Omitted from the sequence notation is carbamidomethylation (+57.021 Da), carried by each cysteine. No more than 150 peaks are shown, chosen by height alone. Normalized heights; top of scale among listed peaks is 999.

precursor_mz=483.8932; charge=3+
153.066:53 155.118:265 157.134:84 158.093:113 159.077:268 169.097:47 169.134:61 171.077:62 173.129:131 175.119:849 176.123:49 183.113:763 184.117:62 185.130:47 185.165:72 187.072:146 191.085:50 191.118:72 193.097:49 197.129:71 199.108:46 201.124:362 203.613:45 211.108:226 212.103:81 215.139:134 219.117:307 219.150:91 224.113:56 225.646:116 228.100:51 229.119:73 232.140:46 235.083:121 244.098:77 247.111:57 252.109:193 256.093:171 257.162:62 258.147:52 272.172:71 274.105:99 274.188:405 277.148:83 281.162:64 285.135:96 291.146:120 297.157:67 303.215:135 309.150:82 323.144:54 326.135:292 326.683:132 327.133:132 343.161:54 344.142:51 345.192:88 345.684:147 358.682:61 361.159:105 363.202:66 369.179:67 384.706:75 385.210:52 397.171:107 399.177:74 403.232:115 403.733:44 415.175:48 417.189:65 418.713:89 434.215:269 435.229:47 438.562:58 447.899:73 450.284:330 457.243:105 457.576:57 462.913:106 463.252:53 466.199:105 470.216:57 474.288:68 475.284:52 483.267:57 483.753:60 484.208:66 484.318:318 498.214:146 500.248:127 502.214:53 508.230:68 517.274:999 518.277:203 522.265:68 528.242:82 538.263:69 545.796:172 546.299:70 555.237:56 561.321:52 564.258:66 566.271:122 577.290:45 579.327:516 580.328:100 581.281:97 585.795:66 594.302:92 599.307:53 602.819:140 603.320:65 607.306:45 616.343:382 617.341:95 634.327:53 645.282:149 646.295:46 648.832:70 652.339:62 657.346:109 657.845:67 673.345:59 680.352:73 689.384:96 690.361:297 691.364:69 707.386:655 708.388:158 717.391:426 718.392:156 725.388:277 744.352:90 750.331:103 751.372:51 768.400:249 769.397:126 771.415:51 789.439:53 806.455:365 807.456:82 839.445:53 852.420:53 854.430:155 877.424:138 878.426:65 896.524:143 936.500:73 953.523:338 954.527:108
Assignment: EVDASACTVNEVR
Assignment confidence: 0.99
Elemental formula: C57H96N18O24S; Calculated mass: 1448.6566 Da; Error: +0.8 ppm; Share of listed intensity explained: 29%; Bonds covered: 10 of 12; Order not fixed by the main ion series: E1-V2, A4-S5
Fragment ions: 175.12 is y1, 274.19 is y2, 403.23 is y3, 517.27 is y4, 616.34 is y5, 717.39 is y6, 877.42 is y7, 229.12 is b2, 344.14 is b3, 502.21 is b5, 158.09 is y1-NH3, 257.16 is y2-NH3, 500.25 is y4-NH3, 211.11 is b2-H2O, 326.14 is b3-H2O, 397.17 is b4-H2O, 555.24 is b6-H2O, 201.12 is a2, 256.09 is internal DAS-H2O, 274.11 is internal DAS, 343.16 is internal VNE, 176.12 is y1 isotope, 518.28 is y4 isotope, 617.34 is y5 isotope, 718.39 is y6 isotope, 878.43 is y7 isotope

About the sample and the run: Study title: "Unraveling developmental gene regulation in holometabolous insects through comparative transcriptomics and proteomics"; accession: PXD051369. This one is from Bombyx mori. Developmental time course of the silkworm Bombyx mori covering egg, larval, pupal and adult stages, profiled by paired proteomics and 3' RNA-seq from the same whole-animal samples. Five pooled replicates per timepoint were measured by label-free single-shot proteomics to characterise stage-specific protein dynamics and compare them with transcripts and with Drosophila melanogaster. Sample conditions: material: whole animal; time: pupa, day 3 post-pupation; stage: pupa. Protein digestion was performed with trypsin. MS/MS on Orbitrap Exploris 480, fragmentation by HCD.